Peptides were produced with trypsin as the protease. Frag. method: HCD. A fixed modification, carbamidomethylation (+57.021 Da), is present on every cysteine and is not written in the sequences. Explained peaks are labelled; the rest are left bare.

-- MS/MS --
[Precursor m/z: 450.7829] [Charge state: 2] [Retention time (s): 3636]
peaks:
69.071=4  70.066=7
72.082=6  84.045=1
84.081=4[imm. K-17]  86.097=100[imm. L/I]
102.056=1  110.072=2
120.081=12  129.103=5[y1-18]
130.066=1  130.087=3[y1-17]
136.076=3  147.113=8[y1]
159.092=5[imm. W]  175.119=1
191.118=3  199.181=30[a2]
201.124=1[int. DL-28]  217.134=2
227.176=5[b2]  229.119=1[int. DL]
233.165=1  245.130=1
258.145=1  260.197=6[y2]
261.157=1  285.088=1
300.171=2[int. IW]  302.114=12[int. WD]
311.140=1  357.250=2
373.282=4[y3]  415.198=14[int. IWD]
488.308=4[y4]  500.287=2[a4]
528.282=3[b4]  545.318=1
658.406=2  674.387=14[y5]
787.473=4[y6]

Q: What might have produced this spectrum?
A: IIWDLIK, 99%

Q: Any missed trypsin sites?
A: Zero missed sites.

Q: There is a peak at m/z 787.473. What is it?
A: The ion observed at m/z 787.473 is y6. It represents the last 6 residues (IWDLIK), charge 1+.